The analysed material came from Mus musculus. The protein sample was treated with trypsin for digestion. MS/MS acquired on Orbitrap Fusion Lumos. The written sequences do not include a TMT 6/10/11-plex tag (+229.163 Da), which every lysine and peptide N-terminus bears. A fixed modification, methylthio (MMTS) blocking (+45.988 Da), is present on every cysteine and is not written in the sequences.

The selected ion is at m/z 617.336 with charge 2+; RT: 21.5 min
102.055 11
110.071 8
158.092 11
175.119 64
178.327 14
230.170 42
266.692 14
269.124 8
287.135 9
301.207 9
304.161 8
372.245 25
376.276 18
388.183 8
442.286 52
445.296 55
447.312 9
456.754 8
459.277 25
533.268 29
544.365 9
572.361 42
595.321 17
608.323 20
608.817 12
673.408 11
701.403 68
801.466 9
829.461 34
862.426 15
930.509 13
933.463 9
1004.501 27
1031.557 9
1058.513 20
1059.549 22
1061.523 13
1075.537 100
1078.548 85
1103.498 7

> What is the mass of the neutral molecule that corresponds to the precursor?
A neutral mass of 1232.657 Da follows from (m/z − 1.00728) × 2.

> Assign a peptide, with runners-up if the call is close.
TLQEQTER
Certainty: good, 95%

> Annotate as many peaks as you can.
701.40: b4+, 175.12: y1+, 572.36: b3+, 230.17: tag ion, 829.46: b5+, 533.27: y4+, 1059.55: b7+, 608.32: prec-H2O++, 930.51: b6+, 608.82: prec-NH3++, 158.09: y1-NH3+, 673.41: a4+, 102.06: imm. E, 287.14: y2-NH3+, 1031.56: a7+, 801.47: a5+, 544.37: a3+, 388.18: y3-NH3+, 304.16: y2+

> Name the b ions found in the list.
b3, b4, b5, b6 and b7.

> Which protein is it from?
Myosin, heavy chain 15 (Myh15, E9Q264), residues 1681 to 1688.

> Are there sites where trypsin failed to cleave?
The peptide contains none.

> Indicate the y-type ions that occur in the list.
y1, y2 and y4.